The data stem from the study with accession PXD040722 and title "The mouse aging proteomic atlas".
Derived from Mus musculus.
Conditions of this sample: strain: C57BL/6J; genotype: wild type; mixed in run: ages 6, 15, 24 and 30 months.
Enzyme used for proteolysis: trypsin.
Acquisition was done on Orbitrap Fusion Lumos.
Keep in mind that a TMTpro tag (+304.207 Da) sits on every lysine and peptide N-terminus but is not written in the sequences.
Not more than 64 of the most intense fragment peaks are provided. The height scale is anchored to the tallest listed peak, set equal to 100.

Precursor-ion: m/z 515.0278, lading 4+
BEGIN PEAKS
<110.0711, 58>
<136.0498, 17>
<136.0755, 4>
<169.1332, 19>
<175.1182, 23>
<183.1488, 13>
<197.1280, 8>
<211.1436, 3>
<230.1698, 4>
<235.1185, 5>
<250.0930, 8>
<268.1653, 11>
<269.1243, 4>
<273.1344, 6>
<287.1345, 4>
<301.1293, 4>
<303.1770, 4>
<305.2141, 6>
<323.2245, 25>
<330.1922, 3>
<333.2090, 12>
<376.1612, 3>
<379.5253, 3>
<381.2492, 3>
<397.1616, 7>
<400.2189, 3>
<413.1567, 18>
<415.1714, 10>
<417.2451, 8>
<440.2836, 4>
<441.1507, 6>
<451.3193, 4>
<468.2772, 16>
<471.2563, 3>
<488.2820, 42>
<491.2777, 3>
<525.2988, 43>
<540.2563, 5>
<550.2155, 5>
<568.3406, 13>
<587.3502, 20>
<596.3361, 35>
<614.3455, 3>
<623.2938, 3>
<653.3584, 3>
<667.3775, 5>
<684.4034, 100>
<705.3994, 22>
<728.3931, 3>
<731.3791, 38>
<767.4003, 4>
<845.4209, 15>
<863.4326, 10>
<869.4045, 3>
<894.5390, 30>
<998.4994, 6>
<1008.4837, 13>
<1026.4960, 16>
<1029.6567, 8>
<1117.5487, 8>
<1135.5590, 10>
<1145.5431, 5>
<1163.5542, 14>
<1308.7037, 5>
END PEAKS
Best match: YGAH[+15.9949]NYHPLPVALER (90%)
Theoretical neutral mass: 2056.0815 Da; Precursor error: +0.3 ppm; Cleavages seen: 12 of 14; Neutral mass: 2056.082 Da; Order not shown by the fragments: P8-L9, L13-E14
Peak annotations:
110.0711 → imm(H)
136.0755 → imm(Y)
169.1332 → int. PV-CO
175.1182 → y1+
183.1488 → int. PL-CO
197.1280 → int. PV
211.1436 → int. PL
235.1185 → int. HP
268.1653 → int. PVA
273.1344 → int. YH-CO
287.1345 → y2-NH3+
301.1293 → int. YH
305.2141 → intact tag
381.2492 → int. LPVA
400.2189 → y3-NH3+
415.1714 → int. NYH
417.2451 → y3+
440.2836 → a1+
468.2772 → b1+
471.2563 → y4-NH3+
488.2820 → y4+
525.2988 → b2+
568.3406 → a3+
587.3502 → y5+
596.3361 → b3+
667.3775 → y6-NH3+
684.4034 → y6+
731.3791 → y12++
845.4209 → b5-H2O+
863.4326 → b5+
894.5390 → y8+
998.4994 → a6+
1008.4837 → b6-H2O+
1026.4960 → b6+
1135.5590 → a7+
1145.5431 → b7-H2O+
1163.5542 → b7+
1308.7037 → y11+